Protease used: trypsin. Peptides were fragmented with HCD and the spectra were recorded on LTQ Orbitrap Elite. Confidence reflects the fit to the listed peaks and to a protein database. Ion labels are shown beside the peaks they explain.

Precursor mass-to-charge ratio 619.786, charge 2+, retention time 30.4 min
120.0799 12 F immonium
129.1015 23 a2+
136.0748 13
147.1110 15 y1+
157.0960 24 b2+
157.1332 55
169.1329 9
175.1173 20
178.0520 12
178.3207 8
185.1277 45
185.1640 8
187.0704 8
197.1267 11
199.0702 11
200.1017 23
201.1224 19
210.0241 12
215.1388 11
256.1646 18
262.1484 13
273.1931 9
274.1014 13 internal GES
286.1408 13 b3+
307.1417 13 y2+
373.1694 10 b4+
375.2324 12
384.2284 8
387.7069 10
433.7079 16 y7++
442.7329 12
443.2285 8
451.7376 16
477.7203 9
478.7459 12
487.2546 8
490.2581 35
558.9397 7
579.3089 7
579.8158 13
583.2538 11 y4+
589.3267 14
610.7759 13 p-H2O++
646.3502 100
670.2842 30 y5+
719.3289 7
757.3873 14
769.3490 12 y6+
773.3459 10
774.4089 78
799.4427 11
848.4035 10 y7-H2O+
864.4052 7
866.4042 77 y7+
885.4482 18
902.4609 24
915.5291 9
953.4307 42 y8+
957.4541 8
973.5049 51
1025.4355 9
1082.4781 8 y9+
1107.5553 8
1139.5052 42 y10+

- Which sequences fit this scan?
  VGESPVSFEC(cam)K (99%)

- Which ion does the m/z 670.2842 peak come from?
  The peak at m/z 670.2842 is y5+: the last 5 residues (SFECK), charge 1+.

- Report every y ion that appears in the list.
  y1, y2, y4, y5, y6, y7, y8, y9 and y10.

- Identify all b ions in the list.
  b2, b3 and b4.

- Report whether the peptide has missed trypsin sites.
  Zero missed sites.